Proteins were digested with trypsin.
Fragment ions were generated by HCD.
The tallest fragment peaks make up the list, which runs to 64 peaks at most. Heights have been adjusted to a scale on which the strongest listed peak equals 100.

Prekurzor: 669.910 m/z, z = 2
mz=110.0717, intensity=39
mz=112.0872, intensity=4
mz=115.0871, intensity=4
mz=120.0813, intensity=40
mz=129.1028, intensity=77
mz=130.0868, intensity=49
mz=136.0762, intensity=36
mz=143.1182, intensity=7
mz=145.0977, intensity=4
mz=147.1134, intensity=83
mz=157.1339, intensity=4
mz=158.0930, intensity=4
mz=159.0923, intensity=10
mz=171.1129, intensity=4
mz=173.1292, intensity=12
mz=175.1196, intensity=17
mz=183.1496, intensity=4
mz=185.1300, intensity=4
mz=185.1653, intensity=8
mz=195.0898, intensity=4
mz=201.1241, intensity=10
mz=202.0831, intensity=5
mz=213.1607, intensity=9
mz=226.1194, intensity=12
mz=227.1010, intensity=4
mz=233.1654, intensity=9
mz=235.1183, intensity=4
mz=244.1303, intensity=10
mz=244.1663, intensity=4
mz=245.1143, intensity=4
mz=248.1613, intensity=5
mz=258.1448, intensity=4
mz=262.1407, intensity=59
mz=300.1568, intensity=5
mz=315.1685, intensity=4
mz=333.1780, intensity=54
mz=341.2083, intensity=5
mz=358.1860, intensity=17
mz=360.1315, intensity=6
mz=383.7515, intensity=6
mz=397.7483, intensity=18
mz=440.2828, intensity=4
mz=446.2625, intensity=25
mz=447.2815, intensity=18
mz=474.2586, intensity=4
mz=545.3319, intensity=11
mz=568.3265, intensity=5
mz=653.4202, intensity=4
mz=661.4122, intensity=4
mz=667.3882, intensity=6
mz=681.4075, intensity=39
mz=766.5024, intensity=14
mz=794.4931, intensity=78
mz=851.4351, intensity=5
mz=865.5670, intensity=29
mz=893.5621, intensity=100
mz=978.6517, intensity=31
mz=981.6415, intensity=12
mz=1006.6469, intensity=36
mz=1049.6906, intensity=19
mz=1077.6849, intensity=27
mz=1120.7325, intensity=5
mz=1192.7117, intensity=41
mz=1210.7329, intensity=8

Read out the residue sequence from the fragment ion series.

Precursor at m/z 669.910 and 2+, hence neutral mass 1337.805 Da.

Here is the y series, read from the C-terminus and starting from water plus a proton (19.018):
y1 147.1134: +128.0956 = K
y2 262.1407: +115.0273 = D
y3 333.1780: +71.0373 = A
y4 446.2625: +113.0845 = L/I
y5 545.3319: +99.0694 = V
y(n) 981.6415: +436.3096 = an open gap
Remainder from the last y ion to MH+: 357.17 = an open gap

b series, N-terminal residue first, counted from a proton (1.007):
b2 202.0831: +201.0758 = possibly N + S
b3 358.1860: +156.1029 = R
b5 568.3265: +210.1405 = possibly L/I + P
b6 681.4075: +113.0810 = L/I
b7 794.4931: +113.0856 = L/I
b8 893.5621: +99.0690 = V
b9 1006.6469: +113.0848 = L/I
b10 1077.6849: +71.0380 = A
b11 1192.7117: +115.0268 = D
Last b -> MH+ - H2O (whole peptide): 128.09 = K

From these steps alone: {201.0758}R{210.1405}LLVLADK. Any L could be I.

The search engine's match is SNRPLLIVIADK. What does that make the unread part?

SN accounts for the 201.0758 gap (calc. 201.075).
PL accounts for the 210.1405 gap (calc. 210.137).
Its calculated mass is 1337.803 Da, and the precursor gives 1337.805.

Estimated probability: 99%
Annotated peaks:
- 112.0872: imm. R-NH3
- 129.1028: y1-H2O
- 130.0868: y1-NH3
- 147.1134: y1
- 157.1339: int(IA-CO)
- 185.1300: int(IA)
- 185.1653: int(IV-CO)
- 202.0831: b2
- 213.1607: int(IV)
- 244.1303: y2-H2O
- 245.1143: y2-NH3
- 262.1407: y2
- 300.1568: int(IAD)
- 315.1685: y3-H2O
- 333.1780: y3
- 341.2083: b6²⁺
- 358.1860: b3
- 397.7483: b7²⁺
- 446.2625: y4
- 447.2815: b8²⁺
- 545.3319: y5
- 568.3265: b5
- 681.4075: b6
- 766.5024: a7
- 794.4931: b7
- 865.5670: a8
- 893.5621: b8
- 978.6517: a9
- 981.6415: y9
- 1006.6469: b9
- 1049.6906: a10
- 1077.6849: b10
- 1192.7117: b11